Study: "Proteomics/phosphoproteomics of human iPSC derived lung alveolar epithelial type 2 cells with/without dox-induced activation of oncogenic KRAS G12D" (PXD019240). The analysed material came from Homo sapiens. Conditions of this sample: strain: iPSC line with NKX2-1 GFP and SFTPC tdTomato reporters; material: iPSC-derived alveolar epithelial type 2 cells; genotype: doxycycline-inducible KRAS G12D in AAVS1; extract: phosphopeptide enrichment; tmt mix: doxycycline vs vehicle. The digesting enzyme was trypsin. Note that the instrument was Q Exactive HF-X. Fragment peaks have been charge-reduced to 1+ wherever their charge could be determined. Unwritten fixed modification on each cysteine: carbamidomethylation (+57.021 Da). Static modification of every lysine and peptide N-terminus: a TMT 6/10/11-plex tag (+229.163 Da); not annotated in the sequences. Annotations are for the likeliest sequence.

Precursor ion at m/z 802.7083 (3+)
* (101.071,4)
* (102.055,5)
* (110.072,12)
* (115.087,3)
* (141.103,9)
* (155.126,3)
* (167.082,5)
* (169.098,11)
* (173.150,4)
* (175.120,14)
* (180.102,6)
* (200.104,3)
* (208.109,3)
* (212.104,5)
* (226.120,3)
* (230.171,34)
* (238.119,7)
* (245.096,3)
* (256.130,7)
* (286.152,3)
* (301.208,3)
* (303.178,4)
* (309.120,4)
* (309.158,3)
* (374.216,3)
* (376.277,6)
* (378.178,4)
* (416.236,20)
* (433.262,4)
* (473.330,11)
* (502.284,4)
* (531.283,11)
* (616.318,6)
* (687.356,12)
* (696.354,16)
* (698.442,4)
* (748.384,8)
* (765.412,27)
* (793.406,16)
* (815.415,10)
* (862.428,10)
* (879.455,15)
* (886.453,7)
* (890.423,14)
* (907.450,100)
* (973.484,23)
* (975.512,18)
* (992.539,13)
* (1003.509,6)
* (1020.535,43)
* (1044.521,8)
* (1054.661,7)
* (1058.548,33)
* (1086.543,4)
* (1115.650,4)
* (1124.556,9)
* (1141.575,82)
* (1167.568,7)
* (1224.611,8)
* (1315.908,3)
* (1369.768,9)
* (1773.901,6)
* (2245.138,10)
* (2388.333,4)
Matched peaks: 175.120 -> y1 +R; 303.178 -> y2 +Q; 374.216 -> y3 +A; 616.318 -> y5 +QN; 687.356 -> y6 +A; 815.415 -> y7 +Q; 886.453 -> y8 +A; 973.484 -> y9 +S; 1044.521 -> y10 +A; 1141.575 -> y11 +P; 301.208 -> b1 +A; 416.236 -> b2 +D; 286.152 -> y2-NH3; 1124.556 -> y11-NH3; 1224.611 -> y12-CH4SO; 696.354 -> b5-H3PO4; 793.406 -> b6-H3PO4; 907.450 -> b7-H3PO4; 1020.535 -> b8-H3PO4; 1167.568 -> b9-H3PO4; 502.284 -> a3; 141.103 -> int PA-CO; 169.098 -> int PA; 200.104 -> int AQ; 212.104 -> int NP; 238.119 -> int PAS-H2O; 245.096 -> int M[Oxidation]P; 256.130 -> int PAS; 101.071 -> Imm-Q; 230.171 -> whole tag
Sequence: ADNPS[Phospho]PNLM[Oxidation]PASAQAQNAQR - secure, 99%
Mods: phosphorylation on S5 and oxidation on M9; Formula: C92[13C]4H158N30[15N]O37PS; Calculated monoisotopic mass: 2405.0998 Da; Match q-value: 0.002; Protein: Mastermind-like protein 1 (MAML1, Q92585); Position in protein: 356-375; Organism: Homo sapiens; Precursor neutral mass: 2405.103 Da